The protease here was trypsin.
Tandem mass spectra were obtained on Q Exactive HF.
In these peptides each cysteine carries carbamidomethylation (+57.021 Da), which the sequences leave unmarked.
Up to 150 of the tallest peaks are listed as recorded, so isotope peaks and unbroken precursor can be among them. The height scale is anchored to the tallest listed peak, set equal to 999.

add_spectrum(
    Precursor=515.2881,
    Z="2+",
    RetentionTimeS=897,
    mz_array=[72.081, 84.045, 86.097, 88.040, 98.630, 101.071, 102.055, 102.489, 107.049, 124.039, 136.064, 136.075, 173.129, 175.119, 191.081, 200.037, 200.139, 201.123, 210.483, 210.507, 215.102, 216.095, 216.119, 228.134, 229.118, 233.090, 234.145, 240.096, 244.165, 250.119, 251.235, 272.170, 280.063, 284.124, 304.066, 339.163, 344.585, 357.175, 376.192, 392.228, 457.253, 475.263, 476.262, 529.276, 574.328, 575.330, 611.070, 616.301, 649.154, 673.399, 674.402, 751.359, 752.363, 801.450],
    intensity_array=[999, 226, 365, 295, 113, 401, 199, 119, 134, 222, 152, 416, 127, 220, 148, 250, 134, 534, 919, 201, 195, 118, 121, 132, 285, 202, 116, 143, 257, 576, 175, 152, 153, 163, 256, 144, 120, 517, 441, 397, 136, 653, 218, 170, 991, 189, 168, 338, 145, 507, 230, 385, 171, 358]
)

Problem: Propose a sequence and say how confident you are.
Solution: VEQVVVSNR
Confidence: very strong

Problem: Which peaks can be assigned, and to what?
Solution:
72.081,immonium V
84.045,immonium E-H2O
101.071,immonium Q
102.055,immonium E
175.119,y1
200.139,internal QV-CO
201.123,a2
228.134,internal QV
229.118,b2
339.163,b3-H2O
357.175,b3
376.192,y3
392.228,y7-H2O++
457.253,y4-H2O
475.263,y4
476.262,y4 iso1
574.328,y5
575.330,y5 iso1
673.399,y6
674.402,y6 iso1
801.450,y7

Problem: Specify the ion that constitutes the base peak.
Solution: m/z 72.081 is identified as immonium V, representing the immonium ion of valine.

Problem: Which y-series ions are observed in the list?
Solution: y1, y3, y4, y5, y6 and y7.

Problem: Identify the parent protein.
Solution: Heat shock protein HSP90 (HSP90, A0A125YVB7), residues 560 to 568.